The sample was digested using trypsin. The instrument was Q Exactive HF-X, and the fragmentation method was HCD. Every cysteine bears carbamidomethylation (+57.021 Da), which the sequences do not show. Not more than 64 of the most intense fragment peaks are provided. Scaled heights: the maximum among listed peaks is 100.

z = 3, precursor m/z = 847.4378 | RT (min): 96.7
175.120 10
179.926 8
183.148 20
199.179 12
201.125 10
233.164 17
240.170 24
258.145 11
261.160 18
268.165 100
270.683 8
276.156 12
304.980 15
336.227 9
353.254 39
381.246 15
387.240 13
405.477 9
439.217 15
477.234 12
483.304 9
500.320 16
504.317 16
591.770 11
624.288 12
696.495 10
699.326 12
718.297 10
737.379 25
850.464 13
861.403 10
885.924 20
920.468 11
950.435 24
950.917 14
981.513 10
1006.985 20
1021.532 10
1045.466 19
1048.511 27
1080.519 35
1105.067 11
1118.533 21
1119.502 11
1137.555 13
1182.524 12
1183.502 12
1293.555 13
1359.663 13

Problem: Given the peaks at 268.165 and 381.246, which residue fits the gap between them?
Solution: It works out to 113.081, which fits leucine or isoleucine (L/I) (residue mass 113.084).

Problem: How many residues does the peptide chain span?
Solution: A total of 21 residues.

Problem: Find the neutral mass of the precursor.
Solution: Using (m/z − 1.00728) × 3, the mass is 2539.292 Da.

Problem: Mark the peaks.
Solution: b3 = 268.165, a4 = 353.254, y17^2+ = 1080.519, a3 = 240.170, y15^2+ = 950.435, y16^2+ = 1006.985, y14^2+ = 885.924, y8 = 1045.466, IF internal = 261.160, IF-CO internal = 233.164, b4 = 381.246, y3 = 439.217, y11-CH4SO = 1359.663, y10-NH3 = 1293.555, LEYA internal = 477.234, y9 = 1182.524, y2 = 276.156, y5 = 699.326, y9^2+ = 591.770, y2-H2O = 258.145

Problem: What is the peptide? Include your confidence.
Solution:
  GPLIFLEYALLQHSMQM(ox)LYEK - 85%
  GPLIFLEYALLQHSM(ox)QMLYEK - 15%
These differ only in where the modification sits.

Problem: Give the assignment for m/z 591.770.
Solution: Assignment for m/z 591.770: y9^2+, i.e. the last 9 residues (HSMQMLYEK), charge 2+.